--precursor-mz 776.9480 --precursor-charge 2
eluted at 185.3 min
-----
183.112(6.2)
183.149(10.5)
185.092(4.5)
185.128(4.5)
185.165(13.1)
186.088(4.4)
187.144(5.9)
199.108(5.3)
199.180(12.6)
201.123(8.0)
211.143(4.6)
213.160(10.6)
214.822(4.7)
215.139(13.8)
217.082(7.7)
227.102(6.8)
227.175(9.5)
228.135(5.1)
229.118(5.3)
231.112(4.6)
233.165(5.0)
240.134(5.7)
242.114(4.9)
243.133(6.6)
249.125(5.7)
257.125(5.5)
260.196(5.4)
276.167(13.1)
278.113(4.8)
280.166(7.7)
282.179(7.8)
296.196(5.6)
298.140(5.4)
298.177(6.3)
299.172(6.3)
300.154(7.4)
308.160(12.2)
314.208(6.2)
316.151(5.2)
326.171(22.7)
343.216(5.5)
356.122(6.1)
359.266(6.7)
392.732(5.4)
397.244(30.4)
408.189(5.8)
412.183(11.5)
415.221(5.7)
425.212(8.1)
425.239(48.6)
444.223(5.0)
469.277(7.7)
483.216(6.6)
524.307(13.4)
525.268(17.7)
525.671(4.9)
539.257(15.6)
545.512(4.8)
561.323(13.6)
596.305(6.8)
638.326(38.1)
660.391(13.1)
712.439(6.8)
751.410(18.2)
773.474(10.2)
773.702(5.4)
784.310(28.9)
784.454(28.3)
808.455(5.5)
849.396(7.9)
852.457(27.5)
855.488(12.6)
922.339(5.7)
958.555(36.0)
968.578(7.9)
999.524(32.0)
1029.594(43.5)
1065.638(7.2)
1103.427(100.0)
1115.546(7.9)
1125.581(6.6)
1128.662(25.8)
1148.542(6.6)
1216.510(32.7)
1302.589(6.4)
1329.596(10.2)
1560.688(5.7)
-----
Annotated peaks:
m/z 359.266: y3 +LVK
m/z 561.323: y5 +SD
m/z 660.391: y6 +V
m/z 773.474: y7 +L
m/z 958.555: y9 +GQ
m/z 1029.594: y10 +A
m/z 1128.662: y11 +V
m/z 326.171: b3 +[-18.0106]-ETL
m/z 425.239: b4 +V
m/z 524.307: b5 +V
m/z 308.160: b3-H2O
m/z 185.092: a2
m/z 298.177: a3
m/z 397.244: a4
m/z 228.135: int. VAG
m/z 257.125: int. AGQ
m/z 296.196: int. TLV-H2O
m/z 298.140: int. SDL-H2O
m/z 299.172: int. GQL
m/z 314.208: int. TLV
m/z 316.151: int. SDL
m/z 415.221: int. LVSD
Candidate sequences:
- [-18.0106]-ETLVVAGQLVSDLVK (medium, 75%)

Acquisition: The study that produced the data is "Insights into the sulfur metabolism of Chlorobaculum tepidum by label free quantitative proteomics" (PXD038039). The biological source of the sample is Chlorobaculum tepidum TLS. The sample: material: whole cell lysate; time: 20 hours post incubation. The digest was prepared with trypsin. Fragmentation | HCD.